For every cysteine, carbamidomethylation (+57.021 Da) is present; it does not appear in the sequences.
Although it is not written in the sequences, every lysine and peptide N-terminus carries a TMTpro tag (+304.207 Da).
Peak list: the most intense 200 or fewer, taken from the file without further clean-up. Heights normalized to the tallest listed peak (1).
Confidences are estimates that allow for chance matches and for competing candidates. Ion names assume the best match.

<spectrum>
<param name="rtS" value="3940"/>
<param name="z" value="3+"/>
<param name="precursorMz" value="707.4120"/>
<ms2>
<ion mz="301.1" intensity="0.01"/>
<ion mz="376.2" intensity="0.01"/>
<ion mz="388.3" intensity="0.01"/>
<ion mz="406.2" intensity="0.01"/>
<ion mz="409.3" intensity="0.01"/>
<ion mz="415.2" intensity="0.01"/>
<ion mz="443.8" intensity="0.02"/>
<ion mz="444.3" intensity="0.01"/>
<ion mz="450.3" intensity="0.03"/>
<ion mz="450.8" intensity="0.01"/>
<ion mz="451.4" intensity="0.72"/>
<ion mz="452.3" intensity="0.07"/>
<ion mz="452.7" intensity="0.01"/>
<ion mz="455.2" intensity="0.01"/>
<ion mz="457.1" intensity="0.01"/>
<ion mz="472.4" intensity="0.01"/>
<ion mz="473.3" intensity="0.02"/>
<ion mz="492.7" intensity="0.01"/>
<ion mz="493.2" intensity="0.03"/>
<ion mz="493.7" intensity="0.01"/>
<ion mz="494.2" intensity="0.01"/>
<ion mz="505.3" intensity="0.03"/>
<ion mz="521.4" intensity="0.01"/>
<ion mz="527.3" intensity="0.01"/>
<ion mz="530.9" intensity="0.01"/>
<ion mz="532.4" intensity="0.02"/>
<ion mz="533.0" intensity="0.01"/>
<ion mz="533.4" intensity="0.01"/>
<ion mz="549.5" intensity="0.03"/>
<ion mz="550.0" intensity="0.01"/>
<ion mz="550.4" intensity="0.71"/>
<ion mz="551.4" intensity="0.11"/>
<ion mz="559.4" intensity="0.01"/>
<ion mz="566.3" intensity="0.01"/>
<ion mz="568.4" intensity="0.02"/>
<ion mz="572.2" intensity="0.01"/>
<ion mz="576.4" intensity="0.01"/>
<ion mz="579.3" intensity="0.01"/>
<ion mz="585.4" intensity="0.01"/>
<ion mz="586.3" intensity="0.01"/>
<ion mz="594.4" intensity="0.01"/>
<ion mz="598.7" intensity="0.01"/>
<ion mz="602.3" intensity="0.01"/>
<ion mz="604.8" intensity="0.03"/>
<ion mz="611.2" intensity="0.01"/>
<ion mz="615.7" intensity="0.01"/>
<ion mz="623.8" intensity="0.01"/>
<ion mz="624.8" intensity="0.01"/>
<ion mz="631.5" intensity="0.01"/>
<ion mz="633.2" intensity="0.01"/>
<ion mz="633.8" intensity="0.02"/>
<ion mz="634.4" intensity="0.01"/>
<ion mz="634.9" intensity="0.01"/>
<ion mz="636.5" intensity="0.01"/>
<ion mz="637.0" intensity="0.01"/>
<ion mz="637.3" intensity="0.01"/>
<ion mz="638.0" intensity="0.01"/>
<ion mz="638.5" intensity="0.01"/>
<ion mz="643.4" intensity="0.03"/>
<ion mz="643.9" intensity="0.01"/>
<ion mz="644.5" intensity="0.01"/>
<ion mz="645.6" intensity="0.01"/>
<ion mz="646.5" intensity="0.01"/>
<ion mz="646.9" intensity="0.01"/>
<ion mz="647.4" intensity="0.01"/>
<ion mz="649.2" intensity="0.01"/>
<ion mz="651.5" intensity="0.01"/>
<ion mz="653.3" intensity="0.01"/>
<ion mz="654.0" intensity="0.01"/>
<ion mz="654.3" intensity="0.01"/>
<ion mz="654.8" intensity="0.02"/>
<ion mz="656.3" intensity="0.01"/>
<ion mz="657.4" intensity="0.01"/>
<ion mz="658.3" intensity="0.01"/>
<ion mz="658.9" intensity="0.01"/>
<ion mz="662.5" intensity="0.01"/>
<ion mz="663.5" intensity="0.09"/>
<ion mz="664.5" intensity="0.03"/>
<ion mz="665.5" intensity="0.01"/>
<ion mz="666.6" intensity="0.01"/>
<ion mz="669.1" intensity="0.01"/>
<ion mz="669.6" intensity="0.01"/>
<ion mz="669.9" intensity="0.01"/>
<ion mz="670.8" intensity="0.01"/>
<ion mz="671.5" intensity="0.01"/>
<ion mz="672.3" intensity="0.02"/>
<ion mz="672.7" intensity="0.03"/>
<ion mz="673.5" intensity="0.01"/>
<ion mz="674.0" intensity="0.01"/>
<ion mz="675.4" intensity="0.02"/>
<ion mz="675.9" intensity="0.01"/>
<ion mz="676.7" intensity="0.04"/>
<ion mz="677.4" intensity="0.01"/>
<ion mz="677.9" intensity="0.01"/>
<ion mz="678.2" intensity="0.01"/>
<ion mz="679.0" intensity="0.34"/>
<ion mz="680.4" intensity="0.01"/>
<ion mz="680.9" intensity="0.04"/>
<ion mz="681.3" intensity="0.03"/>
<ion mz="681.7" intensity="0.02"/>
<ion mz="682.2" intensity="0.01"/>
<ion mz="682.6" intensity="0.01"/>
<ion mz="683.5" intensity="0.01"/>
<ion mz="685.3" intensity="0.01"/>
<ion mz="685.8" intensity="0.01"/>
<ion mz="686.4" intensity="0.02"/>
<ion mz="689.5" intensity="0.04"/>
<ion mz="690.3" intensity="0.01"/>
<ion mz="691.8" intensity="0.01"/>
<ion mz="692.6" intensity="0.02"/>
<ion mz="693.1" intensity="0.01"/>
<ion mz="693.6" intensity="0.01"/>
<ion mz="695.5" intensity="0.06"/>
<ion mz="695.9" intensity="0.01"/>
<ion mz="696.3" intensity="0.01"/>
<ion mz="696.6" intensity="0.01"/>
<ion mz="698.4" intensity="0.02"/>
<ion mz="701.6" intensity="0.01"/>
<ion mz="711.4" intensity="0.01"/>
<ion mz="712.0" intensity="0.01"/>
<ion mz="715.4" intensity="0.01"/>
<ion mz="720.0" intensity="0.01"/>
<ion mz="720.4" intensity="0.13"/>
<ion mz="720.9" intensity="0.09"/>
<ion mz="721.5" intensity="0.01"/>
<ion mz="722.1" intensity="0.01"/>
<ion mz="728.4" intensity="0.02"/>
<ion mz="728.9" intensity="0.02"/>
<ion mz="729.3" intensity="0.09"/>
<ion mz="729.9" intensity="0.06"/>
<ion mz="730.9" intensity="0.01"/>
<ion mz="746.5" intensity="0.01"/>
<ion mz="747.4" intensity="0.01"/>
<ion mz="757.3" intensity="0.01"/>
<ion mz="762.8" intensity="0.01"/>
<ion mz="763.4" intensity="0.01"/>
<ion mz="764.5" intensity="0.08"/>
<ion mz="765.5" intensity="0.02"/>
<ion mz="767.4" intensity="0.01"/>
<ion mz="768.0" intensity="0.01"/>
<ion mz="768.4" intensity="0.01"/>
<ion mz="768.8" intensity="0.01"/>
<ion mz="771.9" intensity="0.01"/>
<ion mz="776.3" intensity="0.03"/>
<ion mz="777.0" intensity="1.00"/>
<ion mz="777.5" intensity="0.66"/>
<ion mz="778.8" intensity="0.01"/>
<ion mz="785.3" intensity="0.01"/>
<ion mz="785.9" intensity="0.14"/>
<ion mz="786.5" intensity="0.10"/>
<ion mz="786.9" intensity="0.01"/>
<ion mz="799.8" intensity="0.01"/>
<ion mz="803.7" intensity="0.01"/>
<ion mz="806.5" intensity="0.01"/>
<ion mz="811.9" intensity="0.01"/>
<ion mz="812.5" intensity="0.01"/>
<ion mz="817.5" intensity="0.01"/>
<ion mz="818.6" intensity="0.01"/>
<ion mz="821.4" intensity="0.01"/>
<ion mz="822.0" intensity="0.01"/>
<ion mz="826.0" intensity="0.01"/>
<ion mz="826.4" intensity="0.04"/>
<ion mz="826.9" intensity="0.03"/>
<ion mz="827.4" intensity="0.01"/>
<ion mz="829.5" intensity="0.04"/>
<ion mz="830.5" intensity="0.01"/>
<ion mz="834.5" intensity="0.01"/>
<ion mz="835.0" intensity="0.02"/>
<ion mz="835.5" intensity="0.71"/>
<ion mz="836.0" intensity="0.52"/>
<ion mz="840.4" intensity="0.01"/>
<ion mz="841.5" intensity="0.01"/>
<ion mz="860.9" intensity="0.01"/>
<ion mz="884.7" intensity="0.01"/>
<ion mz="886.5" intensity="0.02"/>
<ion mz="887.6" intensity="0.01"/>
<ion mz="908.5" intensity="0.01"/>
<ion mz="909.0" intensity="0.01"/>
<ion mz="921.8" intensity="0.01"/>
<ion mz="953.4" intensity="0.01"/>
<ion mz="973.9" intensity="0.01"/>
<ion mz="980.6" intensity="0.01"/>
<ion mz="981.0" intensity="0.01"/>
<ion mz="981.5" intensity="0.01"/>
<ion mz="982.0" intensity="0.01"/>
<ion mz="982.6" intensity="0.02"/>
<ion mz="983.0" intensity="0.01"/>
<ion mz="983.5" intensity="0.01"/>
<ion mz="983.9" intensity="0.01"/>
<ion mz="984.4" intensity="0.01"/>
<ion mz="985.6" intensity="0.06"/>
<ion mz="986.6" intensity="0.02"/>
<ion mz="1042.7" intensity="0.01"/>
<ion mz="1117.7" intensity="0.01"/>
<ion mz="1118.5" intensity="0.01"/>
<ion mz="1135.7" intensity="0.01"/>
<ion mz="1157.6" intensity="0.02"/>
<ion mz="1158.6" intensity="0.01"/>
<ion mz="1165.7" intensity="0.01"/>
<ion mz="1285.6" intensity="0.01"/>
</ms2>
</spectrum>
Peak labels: y1 +K 451.4, y2 +V 550.4, y3 +L 663.5, y4 +T 764.5, b2 +AE 505.3, b5 +PVQ 829.5, b7 +GV 985.6, b7^2+ 493.2, b9 +GD 1157.6, b10^2+ +Q 643.4, b11^2+ +A 679.0, b12^2+ +T 729.3, b13^2+ +L 785.9, b12-H2O^2+ 720.4, b13-H2O^2+ 777.0, b14-H2O^2+ 826.4, y5 or b14^2+ 835.5, y1 M+1 452.3, y2 M+1 551.4, y3 M+1 664.5, y4 M+1 765.5, b5 M+1 830.5, b7 M+1 986.6, b9 M+1 1158.6
Candidate: AEPVQGVGDQATLVK
Assignment confidence: firm, 99%
Modified residues: only the fixed ones; Formula: C81[13C]14H160N20[15N]4O29; Calculated mass: 2119.2134 Da; Precursor error: +0.4 ppm; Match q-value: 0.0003; Source protein: Secreted protein (KY5_4572c, A0A291QCS6); Protein's organism: Streptomyces formicae; Measured neutral mass: 2119.214 Da; Order taken from the database: A1-E2, P3-Q5, G6-V7, G8-D9

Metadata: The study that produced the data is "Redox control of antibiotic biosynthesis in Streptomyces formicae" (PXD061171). Organism of origin: Streptomyces formicae. Experimental condition: material: whole-cell biomass; medium: SFM agar; time: 5 days growth. Digested with trypsin. Measured on Orbitrap Eclipse (CID). Low-resolution MS/MS; allow 0.5 m/z on fragment masses.